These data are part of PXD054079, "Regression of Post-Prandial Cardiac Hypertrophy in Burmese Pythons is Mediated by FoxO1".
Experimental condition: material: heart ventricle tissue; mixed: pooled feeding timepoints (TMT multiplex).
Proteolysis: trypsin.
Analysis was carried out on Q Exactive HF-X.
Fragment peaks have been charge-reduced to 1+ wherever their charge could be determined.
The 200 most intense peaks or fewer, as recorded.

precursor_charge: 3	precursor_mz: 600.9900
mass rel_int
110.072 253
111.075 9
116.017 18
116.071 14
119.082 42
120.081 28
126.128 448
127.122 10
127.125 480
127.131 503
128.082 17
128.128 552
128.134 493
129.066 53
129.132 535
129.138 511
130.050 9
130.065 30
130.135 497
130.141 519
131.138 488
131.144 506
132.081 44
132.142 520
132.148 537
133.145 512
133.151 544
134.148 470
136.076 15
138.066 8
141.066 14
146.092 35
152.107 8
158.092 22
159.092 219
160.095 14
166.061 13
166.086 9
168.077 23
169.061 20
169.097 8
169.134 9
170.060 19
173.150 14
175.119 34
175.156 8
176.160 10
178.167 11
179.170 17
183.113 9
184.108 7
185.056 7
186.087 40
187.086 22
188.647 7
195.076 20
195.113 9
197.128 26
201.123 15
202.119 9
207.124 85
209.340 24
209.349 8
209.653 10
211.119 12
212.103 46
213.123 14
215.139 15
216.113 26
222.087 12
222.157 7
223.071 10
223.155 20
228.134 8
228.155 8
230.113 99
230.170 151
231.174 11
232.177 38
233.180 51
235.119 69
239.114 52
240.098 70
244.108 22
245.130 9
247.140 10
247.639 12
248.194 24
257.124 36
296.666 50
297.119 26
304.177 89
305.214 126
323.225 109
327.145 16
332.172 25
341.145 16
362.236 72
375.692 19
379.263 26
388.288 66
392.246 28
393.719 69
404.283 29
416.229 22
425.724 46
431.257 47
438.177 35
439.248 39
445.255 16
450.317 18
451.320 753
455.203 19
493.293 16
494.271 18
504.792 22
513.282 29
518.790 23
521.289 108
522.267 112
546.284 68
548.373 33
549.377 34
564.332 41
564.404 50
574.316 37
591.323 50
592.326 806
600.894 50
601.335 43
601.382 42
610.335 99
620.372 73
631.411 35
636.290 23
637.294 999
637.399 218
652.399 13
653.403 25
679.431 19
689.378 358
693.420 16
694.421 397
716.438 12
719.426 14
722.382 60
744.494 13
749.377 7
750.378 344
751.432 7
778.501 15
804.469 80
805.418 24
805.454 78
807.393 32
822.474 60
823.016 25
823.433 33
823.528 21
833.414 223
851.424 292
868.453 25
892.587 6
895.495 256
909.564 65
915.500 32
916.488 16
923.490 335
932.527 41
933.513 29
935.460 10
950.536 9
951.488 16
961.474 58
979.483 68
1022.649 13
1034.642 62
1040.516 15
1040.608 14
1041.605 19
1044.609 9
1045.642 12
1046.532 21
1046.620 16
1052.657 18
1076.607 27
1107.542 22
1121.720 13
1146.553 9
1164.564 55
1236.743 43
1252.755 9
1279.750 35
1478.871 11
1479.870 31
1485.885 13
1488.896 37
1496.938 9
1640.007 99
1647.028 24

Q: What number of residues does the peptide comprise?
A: Number of residues: 10.

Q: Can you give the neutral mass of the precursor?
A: With 1.00728 as the proton mass, (m/z − 1.00728) × 3 = 1799.948 Da.

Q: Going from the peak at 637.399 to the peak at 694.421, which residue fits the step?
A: Difference 57.022, in line with glycine (G) (residue mass 57.021).

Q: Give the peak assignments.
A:
- 637.294: b3+
- 451.320: y1+
- 128.128: reporter
- 133.151: reporter
- 132.148: reporter
- 129.132: reporter
- 132.142: reporter
- 130.141: reporter
- 133.145: reporter
- 129.138: reporter
- 131.144: reporter
- 127.131: reporter
- 130.135: reporter
- 128.134: reporter
- 131.138: reporter
- 127.125: reporter
- 134.148: reporter
- 126.128: reporter
- 694.421: y3+
- 750.378: b4+
- 851.424: b5+
- 833.414: b5-H2O+
- 159.092: Imm-W
- 637.399: y2+
- 305.214: cleaved tag
- 522.267: b2+
- 230.113: internal-TQ
- 804.469: y4-H2O+
- 805.454: y4-NH3+
- 620.372: y2-NH3+
- 362.236: b1+
- 979.483: b6+
- 822.474: y4+
- 722.382: a4+
- 961.474: b6-H2O+
- 1164.564: b8+
- 212.103: internal-TQ-H2O
- 186.087: internal-QG
- 257.124: internal-QQ
- 823.433: a5+
- 933.513: y5-NH3+
- 216.113: internal-GW-CO
- 197.128: internal-LT-H2O
- 1107.542: b7+
- 158.092: internal-QG-CO
- 244.108: internal-GW
- 494.271: a2+
- 951.488: a6+
- 215.139: internal-LT
- 160.095: Imm-W isotope
- 127.122: reporter
- 1146.553: b8-H2O+
- 202.119: internal-TQ-CO
- 950.536: y5+

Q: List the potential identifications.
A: (+304.21)-GC(+57.02)DLTQQGWK(+304.21)
Posterior probability: 0.99

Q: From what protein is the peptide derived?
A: MICOS complex subunit MIC13 (CUNH19orf70, A0A9F2R9T9), residues 95 to 104.

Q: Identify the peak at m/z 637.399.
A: The peak at m/z 637.399 belongs to y2+, i.e. the last 2 residues (WK), charge 1+.

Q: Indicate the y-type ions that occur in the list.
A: y1, y2, y3, y4 and y5.